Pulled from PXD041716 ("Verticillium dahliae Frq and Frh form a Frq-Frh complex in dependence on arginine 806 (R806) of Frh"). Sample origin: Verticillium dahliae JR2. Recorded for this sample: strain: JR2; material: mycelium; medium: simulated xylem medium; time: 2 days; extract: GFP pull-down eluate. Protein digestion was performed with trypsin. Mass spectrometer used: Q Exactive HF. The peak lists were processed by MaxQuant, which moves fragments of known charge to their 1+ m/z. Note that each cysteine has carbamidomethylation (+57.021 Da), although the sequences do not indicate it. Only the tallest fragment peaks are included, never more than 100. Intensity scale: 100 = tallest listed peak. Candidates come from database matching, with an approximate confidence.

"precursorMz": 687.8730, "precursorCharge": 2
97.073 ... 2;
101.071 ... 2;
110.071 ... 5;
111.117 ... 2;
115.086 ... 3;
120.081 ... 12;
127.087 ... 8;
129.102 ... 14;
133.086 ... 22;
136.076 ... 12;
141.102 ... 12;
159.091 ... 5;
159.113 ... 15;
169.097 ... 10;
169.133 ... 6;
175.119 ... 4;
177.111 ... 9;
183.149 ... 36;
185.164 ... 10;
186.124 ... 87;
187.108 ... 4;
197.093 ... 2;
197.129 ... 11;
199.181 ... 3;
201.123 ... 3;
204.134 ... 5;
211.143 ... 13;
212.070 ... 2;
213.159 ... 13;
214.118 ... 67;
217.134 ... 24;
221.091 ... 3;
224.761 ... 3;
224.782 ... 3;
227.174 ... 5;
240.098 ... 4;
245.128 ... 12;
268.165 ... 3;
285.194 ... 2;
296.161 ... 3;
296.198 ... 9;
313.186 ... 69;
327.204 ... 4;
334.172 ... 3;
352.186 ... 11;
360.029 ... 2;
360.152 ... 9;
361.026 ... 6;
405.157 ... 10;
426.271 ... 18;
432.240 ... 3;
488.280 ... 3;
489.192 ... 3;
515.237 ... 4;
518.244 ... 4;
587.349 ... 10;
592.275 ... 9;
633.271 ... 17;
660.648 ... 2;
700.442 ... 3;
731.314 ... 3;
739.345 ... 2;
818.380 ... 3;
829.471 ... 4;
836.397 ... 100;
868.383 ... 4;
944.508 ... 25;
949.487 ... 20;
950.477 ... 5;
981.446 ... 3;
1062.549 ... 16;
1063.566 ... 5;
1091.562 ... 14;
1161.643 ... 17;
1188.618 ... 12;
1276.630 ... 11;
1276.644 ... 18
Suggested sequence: NVVIIPFCLDGK
Match probability: 0.99
PTMs: only the fixed ones; Elemental formula: C63H103N15O17S; Theoretical neutral mass: 1373.7377 Da; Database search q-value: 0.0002; Source protein: proline--tRNA ligase (BJF96_g3605, A0A2J8F529); Stretches of unproven order: N1-V2, L9-D10, G11-K12
Peak assignments:
mz,ion
120.081,imm F
129.102,y1-18
183.149,IP-28 internal
185.164,VI-28 internal
186.124,a2
187.108,y2-17
197.093,b2-17
199.181,II-28 internal
204.134,y2
211.143,IP internal
213.159,VI internal
214.118,b2
217.134,PF-28 internal
227.174,II internal
245.128,PF internal
285.194,a3
296.161,b3-17
313.186,b3
405.157,PFC internal
426.271,b4
432.240,y4
518.244,IPFC internal
592.275,y5
633.271,PFCLD internal
739.345,y6
818.380,y7-18
836.397,y7
949.487,y8
1161.643,y10